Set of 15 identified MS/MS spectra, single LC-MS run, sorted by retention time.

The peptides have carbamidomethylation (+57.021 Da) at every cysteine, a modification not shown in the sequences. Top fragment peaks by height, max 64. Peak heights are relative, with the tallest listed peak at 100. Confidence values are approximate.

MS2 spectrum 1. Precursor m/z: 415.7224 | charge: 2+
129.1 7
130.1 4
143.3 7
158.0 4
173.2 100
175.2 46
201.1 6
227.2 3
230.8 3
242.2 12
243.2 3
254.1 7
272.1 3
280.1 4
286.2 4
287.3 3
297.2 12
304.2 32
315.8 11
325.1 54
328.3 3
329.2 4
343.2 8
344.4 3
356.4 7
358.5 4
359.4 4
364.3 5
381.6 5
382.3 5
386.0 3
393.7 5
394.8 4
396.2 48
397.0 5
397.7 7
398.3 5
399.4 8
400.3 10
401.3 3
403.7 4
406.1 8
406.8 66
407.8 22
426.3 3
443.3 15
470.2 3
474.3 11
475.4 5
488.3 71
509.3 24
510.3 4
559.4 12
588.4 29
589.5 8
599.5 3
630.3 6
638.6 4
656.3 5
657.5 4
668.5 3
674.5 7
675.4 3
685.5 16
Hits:
1. EAAAALER | 0.98
Bond coverage: 5 of 7 | From protein: RNA editing associated helicase 2 (REH2, Q581T1) | Organism: Trypanosoma brucei | Neutral mass: 829.430 Da
Peak labels: a2 173.2, y1 175.2, b2 201.1, b3-H2O 254.1, y2-H2O 286.2, y2 304.2, y6++ 315.8, b4-H2O 325.1, b4 343.2, b5-H2O 396.2, b5-H2O M+1 397.0, y3-NH3 400.3, y3-NH3 M+1 401.3, prec-H2O++ 406.8, y4 488.3, b6-H2O 509.3, b6-H2O M+1 510.3, y5 559.4, b7 656.3

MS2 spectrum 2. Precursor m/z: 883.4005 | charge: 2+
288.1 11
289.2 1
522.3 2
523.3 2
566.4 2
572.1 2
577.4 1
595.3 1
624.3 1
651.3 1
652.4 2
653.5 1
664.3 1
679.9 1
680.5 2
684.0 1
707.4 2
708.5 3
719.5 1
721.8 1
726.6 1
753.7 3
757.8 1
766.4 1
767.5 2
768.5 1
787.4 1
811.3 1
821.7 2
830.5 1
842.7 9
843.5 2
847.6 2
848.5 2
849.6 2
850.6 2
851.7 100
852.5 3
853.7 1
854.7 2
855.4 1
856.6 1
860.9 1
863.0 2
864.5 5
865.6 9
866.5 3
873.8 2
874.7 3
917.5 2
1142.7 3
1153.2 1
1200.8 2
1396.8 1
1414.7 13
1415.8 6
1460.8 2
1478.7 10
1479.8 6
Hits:
1. YPM[Oxidation]SEHRPGEYDIR | 0.90
Bond coverage: 4 of 13 | From protein: Ribosomal protein L9 domain-containing protein (Tb05.6E7.50, Q57UC5) | Organism: Trypanosoma brucei | Neutral mass: 1764.786 Da
Peak labels: y2 288.1, y9++ 572.1, y12++ 753.7, y7 849.6, y7 M+1 850.6, prec-H2O++ 874.7, b7 917.5, y9 1142.7, b12 1478.7, b12 M+1 1479.8

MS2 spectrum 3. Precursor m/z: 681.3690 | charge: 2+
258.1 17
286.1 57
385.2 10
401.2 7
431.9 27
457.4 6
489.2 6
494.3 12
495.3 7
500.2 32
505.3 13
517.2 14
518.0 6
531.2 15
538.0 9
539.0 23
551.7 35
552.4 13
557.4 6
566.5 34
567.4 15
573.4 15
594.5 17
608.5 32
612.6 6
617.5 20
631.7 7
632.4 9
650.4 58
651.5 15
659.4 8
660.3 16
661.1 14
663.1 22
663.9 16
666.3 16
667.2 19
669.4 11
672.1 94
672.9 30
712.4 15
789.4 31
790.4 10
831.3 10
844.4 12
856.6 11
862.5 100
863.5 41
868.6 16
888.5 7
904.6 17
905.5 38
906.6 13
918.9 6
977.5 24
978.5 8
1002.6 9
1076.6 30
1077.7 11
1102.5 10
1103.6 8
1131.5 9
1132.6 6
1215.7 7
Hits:
1. VWVDPDRPHIK | 0.99
Bond coverage: 7 of 10 | From protein: Pentacotripeptide-repeat region of PRORP domain-containing protein (Tb08.4A8.560, Q57UW6) | Organism: Trypanosoma brucei | Neutral mass: 1360.723 Da
Peak labels: a2 258.1, b2 286.1, b3 385.2, y7++ 431.9, y8++ 489.2, y4 494.3, b4 500.2, y9++ 539.0, b9++ 551.7, b10++ 608.5, y5 650.4, y5 M+1 651.5, prec-H2O++ 672.1, b6 712.4, y7 862.5, y7 M+1 863.5, b7 868.6, y8 977.5, y8 M+1 978.5, y9 1076.6, y9 M+1 1077.7, b9 1102.5, b9 M+1 1103.6, b10 1215.7

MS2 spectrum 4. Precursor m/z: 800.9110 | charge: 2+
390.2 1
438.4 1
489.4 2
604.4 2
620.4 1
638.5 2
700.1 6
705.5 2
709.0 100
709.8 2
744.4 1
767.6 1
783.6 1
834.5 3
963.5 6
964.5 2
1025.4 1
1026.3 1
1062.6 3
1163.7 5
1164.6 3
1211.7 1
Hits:
1. IAPGVTVEETDVQSR | 0.99
Bond coverage: 9 of 14 | From protein: A-kinase anchor protein 7-like phosphoesterase domain-containing protein (Tb11.01.5460, Q382E8) | Organism: Trypanosoma brucei | Neutral mass: 1599.807 Da
Peak labels: b5 438.4, y4 489.4, y5 604.4, b7-H2O 620.4, b7 638.5, y13-H2O++ 700.1, y6 705.5, y13++ 709.0, b8 767.6, y7 834.5, y8 963.5, y8 M+1 964.5, y9 1062.6, y10 1163.7, y10 M+1 1164.6, b12 1211.7

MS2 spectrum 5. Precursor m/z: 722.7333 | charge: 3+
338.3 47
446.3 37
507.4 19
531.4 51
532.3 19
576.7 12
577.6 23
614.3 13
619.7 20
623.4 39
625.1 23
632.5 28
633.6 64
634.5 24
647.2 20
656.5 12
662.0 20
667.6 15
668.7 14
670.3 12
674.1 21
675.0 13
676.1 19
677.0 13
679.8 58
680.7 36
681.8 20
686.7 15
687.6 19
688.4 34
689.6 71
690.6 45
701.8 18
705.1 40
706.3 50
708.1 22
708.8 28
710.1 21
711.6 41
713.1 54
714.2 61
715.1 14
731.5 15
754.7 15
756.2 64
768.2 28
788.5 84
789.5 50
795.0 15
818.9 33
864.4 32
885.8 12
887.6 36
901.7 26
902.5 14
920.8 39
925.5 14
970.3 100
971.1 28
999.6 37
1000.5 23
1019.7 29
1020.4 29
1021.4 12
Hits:
1. KVVITDHNMNLLGVTPMRK | 0.99
Bond coverage: 11 of 18 | From protein: AMP-dependent synthetase/ligase domain-containing protein (Tb06.4M18.120, Q584V5) | Organism: Trypanosoma brucei | Neutral mass: 2165.178 Da
Peak labels: y4 531.4, y4 M+1 532.3, b10++ or y15+++ 576.7, y5-H2O or y16+++ 614.3, y5 632.5, b11++ 633.6, y17+++ 647.2, b6 656.5, y12++ 687.6, y6 731.5, y13++ 756.2, b14++ 768.2, y7 788.5, y7 M+1 789.5, b15++ 818.9, y15++ 864.4, y8 901.7, y16++ 920.8, y17++ 970.3, y18++ 1019.7

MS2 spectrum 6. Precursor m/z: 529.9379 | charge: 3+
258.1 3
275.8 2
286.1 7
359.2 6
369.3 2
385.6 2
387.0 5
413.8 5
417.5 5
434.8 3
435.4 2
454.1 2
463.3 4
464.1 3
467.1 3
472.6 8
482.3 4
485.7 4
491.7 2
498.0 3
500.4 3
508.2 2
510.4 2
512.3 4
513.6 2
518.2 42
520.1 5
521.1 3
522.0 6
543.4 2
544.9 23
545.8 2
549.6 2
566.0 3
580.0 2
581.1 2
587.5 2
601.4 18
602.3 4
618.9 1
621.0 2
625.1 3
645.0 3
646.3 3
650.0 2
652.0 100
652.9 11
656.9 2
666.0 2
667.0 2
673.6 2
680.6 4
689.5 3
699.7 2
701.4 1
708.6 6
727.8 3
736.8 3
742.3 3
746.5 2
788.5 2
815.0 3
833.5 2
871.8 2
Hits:
1. DGLTLYVGNEHLEK | 0.99
Bond coverage: 5 of 13 | From protein: Uncharacterized protein (Tb07.28B13.610, Q57WG1) | Organism: Trypanosoma brucei | Neutral mass: 1586.792 Da
Peak labels: b3 286.1, b4 387.0, y7++ 413.8, y8++ 463.3, b5-H2O 482.3, b5 500.4, y9++ 544.9, y10++ 601.4, y11++ 652.0

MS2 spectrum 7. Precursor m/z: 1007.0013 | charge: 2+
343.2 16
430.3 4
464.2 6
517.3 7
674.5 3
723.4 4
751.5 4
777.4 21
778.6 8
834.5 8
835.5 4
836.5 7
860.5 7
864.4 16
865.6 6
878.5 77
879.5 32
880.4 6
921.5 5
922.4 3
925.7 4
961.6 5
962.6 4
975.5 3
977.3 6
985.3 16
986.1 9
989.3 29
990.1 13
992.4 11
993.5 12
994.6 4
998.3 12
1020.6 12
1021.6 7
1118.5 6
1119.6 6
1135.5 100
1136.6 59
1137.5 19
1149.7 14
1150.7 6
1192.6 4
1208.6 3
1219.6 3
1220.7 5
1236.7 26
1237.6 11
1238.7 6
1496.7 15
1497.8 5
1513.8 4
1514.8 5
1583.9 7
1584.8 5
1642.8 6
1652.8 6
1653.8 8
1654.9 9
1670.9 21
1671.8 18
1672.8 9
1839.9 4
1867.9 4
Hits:
1. RMGVCFIGVDTPYSSPVK | 0.99
Bond coverage: 9 of 17 | From protein: Ribosomal protein L11, putative (30M24.135, Q586R9) | Organism: Trypanosoma brucei | Neutral mass: 2011.988 Da
Peak labels: y3 343.2, y4 430.3, y5 517.3, a6 723.4, b6 751.5, y7 777.4, y7 M+1 778.6, a7 836.5, y8-H2O 860.5, b7 864.4, b7 M+1 865.6, y8 878.5, y8 M+1 879.5, b8 921.5, b8 M+1 922.4, y9-H2O 975.5, y9 993.5, y9 M+1 994.6, prec-H2O++ 998.3, b9 1020.6, b9 M+1 1021.6, b10-NH3 1118.5, b10 1135.5, b10 M+1 1136.6, y11 1149.7, y11 M+1 1150.7, a11 1208.6, b11-NH3 1219.6, b11 1236.7, b11 M+1 1237.6, b13 1496.7, b13 M+1 1497.8, b14 1583.9, b14 M+1 1584.8, a15 1642.8, b15-H2O 1652.8, b15-NH3 1653.8, b15-NH3 M+1 1654.9, b15 1670.9, b15 M+1 1671.8, y17-NH3 1839.9

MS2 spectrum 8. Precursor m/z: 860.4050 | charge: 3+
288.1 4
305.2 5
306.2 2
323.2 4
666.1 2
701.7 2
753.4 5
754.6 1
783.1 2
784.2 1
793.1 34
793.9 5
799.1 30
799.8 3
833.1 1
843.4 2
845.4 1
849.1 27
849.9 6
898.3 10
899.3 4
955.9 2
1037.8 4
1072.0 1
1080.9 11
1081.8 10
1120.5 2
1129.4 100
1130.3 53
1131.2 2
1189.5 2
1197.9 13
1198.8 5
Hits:
1. GQHPSYDMVYAGPMPEIFPMRR | 0.90
Bond coverage: 6 of 21 | From protein: Uncharacterized protein (Tb11.02.3180, Q385L8) | Organism: Trypanosoma brucei | Neutral mass: 2578.193 Da
Peak labels: b3-H2O 305.2, b3 323.2, y11++ 666.1, y19+++ 753.4, y13++ 783.1, y20+++ 799.1, b8-H2O or y15++ 898.3, y16++ 955.9, y18++ 1080.9, y19++ 1129.4, y20++ 1197.9

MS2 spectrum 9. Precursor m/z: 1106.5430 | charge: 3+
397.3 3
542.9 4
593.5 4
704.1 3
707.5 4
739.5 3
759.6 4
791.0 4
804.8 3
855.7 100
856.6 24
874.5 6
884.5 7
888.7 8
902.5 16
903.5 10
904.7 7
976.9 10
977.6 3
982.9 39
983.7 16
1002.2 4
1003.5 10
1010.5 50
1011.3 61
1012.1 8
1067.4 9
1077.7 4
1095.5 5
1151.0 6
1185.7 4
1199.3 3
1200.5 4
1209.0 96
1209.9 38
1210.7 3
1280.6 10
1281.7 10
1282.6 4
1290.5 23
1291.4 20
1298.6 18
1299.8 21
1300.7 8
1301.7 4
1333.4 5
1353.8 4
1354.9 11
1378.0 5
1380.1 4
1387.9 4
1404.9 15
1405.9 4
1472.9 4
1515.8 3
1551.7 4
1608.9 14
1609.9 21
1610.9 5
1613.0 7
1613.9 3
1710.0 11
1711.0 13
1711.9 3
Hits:
1. WWHTQYPWLPNVPPEAAQIDEAQKQER | 0.99
Bond coverage: 11 of 26 | From protein: Uncharacterized protein (Tb11.01.2340, Q383M2) | Organism: Trypanosoma brucei | Neutral mass: 3316.607 Da
Peak labels: b5 739.5, y6 759.6, y15++ 855.7, a6 874.5, b6-H2O 884.5, y7 888.7, y25-H2O+++ or y25-NH3+++ 976.9, y25+++ 982.9, y8 1003.5, y18++ 1010.5, y19++ 1067.4, b8 1185.7, y21++ 1209.0, y22++ 1290.5, b9 1298.6, y24++ 1404.9, y13 1515.8, b12 1608.9, y15 1710.0, y15 M+1 1711.0

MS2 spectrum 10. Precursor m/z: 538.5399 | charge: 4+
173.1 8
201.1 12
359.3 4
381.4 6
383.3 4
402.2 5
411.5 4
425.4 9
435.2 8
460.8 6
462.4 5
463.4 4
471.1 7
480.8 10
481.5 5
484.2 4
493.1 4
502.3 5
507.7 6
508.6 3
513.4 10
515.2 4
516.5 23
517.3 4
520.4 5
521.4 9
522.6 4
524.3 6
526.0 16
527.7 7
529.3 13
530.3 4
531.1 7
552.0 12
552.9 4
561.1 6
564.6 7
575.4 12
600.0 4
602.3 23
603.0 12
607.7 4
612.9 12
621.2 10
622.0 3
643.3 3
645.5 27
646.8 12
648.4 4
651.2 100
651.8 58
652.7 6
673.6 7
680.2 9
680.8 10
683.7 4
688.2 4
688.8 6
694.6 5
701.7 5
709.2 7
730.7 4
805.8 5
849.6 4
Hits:
1. AEDLIHAVVTAAAQPFGERR | 0.99
Bond coverage: 5 of 19 | From protein: Uncharacterized protein (Tb07.13M20.300, Q57YB5) | Organism: Trypanosoma brucei | Neutral mass: 2150.130 Da
Peak labels: a2 173.1, b2 201.1, b8++ 425.4, y8++ 480.8, y9++ or b10-H2O++ 516.5, y10++ or b11-H2O++ 552.0, y11++ 602.3, y17+++ 612.9, y18+++ 651.2, y12++ 651.8

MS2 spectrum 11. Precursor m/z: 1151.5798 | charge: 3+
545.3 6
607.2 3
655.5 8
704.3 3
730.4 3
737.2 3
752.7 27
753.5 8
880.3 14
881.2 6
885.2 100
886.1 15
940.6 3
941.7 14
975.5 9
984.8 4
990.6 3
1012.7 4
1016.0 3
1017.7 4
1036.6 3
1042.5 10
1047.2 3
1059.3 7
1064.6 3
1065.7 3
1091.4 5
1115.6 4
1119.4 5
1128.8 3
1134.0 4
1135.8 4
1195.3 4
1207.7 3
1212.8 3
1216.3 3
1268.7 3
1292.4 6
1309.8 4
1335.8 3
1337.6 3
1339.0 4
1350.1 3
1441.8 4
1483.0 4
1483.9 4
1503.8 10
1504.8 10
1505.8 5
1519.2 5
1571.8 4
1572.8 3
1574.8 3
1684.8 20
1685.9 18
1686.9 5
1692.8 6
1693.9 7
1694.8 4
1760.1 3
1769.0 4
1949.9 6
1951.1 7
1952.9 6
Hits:
1. LCVQKFEEYMSGVLPPAPPPPPSEQEAISVR | 0.90
Bond coverage: 9 of 30 | From protein: Uncharacterized protein (Tb08.28L1.130, Q57YZ6) | Organism: Trypanosoma brucei | Neutral mass: 3451.718 Da
Peak labels: y5 545.3, y12++ 655.5, y14++ 752.7, y17++ 885.2, y18++ 941.7, b17++ 975.5, y10 1115.6, y22++ 1128.8, y11 1212.8, y12 1309.8, y14 1503.8, y14 M+1 1504.8, b13 1571.8, b13 M+1 1572.8, y15 1574.8, b14 1684.8, b14 M+1 1685.9, y17 1769.0, b17 1949.9, b17 M+1 1951.1

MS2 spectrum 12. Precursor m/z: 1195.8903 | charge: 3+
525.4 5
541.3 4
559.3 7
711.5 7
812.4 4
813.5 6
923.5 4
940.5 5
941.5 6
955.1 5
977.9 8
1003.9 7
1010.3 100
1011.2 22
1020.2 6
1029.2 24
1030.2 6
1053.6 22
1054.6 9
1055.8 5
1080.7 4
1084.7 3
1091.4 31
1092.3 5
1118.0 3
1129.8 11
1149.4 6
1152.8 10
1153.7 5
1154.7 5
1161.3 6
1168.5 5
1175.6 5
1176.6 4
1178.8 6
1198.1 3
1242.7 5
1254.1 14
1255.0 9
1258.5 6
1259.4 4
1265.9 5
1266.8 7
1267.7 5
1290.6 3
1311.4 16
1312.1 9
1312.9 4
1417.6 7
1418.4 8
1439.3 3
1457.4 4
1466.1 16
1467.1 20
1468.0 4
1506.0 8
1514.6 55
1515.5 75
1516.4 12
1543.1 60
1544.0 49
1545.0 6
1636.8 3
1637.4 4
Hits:
1. SLDWGPPPDDIPEEERDNEELVLQTWAFCK | 0.99
Bond coverage: 14 of 29 | From protein: Protein phosphatase (Tb03.30P12.1240, Q57Z96) | Organism: Trypanosoma brucei | Neutral mass: 3584.649 Da
Peak labels: y4 525.4, b5 559.3, y5 711.5, y6 812.4, y7-NH3 923.5, y7 940.5, y15++ 955.1, y24+++ 977.9, y25+++ 1010.3, y26+++ 1029.2, y8 1053.6, y8 M+1 1054.6, b10 1080.7, y9 1152.8, y9 M+1 1153.7, b11-H2O 1175.6, b11-H2O M+1 1176.6, y20++ 1254.1, y10 1265.9, b12 1290.6, y21++ 1311.4, y24++ 1466.1, y25++ 1514.6, y26++ 1543.1

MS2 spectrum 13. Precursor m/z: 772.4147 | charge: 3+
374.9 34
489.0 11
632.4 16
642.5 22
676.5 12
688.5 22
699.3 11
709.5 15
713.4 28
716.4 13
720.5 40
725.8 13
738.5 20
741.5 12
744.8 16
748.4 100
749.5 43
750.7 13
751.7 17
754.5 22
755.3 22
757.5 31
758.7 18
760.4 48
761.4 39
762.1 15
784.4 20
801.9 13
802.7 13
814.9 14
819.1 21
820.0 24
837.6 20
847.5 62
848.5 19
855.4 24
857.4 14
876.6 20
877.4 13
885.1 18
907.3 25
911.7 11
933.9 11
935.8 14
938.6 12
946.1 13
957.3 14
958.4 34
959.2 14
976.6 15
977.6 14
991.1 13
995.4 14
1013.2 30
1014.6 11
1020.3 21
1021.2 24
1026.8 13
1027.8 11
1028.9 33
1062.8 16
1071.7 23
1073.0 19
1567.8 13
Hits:
1. VALSSALAYFQSTEVPYIVTR | 0.90
Bond coverage: 6 of 20 | From protein: 3-hydroxyacyl-CoA dehydrogenase C-terminal domain-containing protein (Tb10.6k15.1930, Q38AB1) | Organism: Trypanosoma brucei | Neutral mass: 2314.222 Da
Peak labels: y6++ 374.9, y8++ 489.0, b7 642.5, b8 713.4, y12++ 720.5, y6 748.4, y6 M+1 749.5, b15++ 784.4, y13++ 801.9, y14++ 837.6, y7 847.5, b9 876.6, b9 M+1 877.4, y15-H2O++ 885.1, y8 976.6, b15 1567.8

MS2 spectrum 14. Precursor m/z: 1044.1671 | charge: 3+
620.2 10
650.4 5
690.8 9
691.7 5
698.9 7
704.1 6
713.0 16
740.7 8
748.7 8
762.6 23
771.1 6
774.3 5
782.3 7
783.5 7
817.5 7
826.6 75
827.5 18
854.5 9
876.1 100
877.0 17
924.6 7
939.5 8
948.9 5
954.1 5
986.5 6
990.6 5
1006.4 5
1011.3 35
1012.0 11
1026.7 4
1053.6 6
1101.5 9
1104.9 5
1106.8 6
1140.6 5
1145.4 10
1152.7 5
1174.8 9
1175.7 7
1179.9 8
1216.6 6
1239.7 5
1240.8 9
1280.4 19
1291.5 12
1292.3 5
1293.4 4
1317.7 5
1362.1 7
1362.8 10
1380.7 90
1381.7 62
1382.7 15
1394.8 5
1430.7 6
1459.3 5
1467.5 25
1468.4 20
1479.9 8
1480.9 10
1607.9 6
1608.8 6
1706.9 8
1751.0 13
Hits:
1. TGIHYSDVLDHWVQVPMVEAAMFEVEK | 0.99
Bond coverage: 13 of 26 | From protein: 39S ribosomal protein L28, mitochondrial (Tb06.4F7.280, Q586A2) | Organism: Trypanosoma brucei | Neutral mass: 3129.479 Da
Peak labels: b11++ 620.2, y12++ 690.8, b12++ 713.0, y13++ 740.7, b13++ 762.6, b7 774.3, y6 782.3, b14-H2O++ 817.5, b14++ 826.6, b15++ 876.1, b9 986.5, y9 1053.6, b10 1101.5, y10 1152.7, b22++ 1240.8, y22++ 1280.4, y12 1380.7, y12 M+1 1381.7, y13 1479.9, y14 1607.9, y14 M+1 1608.8, y15 1706.9, b15 1751.0

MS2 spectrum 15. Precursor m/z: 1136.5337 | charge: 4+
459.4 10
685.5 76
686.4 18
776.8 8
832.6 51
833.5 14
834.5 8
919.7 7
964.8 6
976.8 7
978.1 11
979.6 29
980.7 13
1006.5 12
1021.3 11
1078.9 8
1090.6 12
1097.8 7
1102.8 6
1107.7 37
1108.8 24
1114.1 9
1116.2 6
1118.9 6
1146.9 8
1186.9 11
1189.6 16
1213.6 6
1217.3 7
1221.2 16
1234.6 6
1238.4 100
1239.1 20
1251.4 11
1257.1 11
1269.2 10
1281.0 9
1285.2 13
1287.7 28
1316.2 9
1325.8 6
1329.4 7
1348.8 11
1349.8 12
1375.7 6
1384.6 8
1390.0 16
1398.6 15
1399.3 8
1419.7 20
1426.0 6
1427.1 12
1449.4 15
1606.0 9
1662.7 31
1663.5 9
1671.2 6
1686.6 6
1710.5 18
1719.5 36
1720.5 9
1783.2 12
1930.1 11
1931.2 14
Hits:
1. TYSHPPQLTPTQLSFNDINSMYCVGNDELIQFFPEGLGGR | 0.90
Bond coverage: 12 of 39 | From protein: Small ribosomal subunit protein mS29 (Tb06.3A7.780, Q585C2) | Organism: Trypanosoma brucei | Neutral mass: 4542.106 Da
Peak labels: y5 459.4, y7 685.5, y7 M+1 686.4, b14++ 776.8, y8 832.6, y8 M+1 833.5, b17++ 964.8, y9 979.6, y9 M+1 980.7, b18++ 1021.3, y10-NH3 1090.6, y10 1107.7, y10 M+1 1108.8, b23++ 1348.8, b24++ 1398.6, b25++ or y38+++ 1427.1, b28++ 1606.0, b29++ 1662.7, b31++ 1783.2, b33++ 1930.1

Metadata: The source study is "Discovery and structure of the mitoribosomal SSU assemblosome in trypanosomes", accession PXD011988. The sample was taken from Trypanosoma brucei brucei TREU927. Reduction (TCEP), alkylation (iodoacetamide), Lys-C and trypsin digestion, Sep-Pak tC18 cleanup; LC-MS/MS on LTQ Orbitrap Elite, 120,000 resolution MS1, ion trap fragmentation. Recorded for this sample: strain: TREU927; material: affinity-purified mitoribosomal small subunit assembly intermediate. Proteolysis: trypsin. Which instrument? LTQ Orbitrap Elite. The fragment scans are low resolution (about ±0.5 m/z).